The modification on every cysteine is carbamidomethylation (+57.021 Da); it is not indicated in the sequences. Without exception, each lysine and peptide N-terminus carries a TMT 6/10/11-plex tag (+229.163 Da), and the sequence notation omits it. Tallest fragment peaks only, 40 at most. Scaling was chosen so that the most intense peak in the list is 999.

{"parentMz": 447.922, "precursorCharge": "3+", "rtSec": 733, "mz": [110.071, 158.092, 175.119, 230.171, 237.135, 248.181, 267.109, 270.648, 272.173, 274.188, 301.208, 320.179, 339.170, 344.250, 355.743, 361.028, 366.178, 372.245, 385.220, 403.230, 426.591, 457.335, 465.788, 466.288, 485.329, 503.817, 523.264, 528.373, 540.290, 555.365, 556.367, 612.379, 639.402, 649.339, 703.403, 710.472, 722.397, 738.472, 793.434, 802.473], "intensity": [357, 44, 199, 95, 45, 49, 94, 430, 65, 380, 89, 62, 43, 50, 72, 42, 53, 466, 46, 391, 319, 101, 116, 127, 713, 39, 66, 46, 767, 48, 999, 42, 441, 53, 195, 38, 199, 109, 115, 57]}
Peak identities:
175.119: y1
274.188: y2
403.230: y3
540.290: y4
270.648: y4^2
320.179: y5^2
301.208: b1
372.245: b2
485.329: b3
556.367: b4
703.403: b5
802.473: b6
158.092: y1-NH3
385.220: y3-H2O
523.264: y4-NH3
722.397: y6-CH4SO
793.434: y7-CH4SO
639.402: b5-CH4SO
738.472: b6-CH4SO
344.250: a2
457.335: a3
528.373: a4
426.591: precursor-CH4SO^3
237.135: internal VH
267.109: internal HE
366.178: internal VHE
110.071: Imm-H
230.171: cleaved tag
Peptide call: AALAM(ox)VHEVR - 99%
Modifications: oxidation on M5; Share of listed intensity explained: 90%; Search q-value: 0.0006

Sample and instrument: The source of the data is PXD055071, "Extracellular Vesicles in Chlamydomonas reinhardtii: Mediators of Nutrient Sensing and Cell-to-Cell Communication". The sample material stems from Chlamydomonas reinhardtii. Proteins were cut into peptides with trypsin. Setup: Orbitrap Fusion, HCD.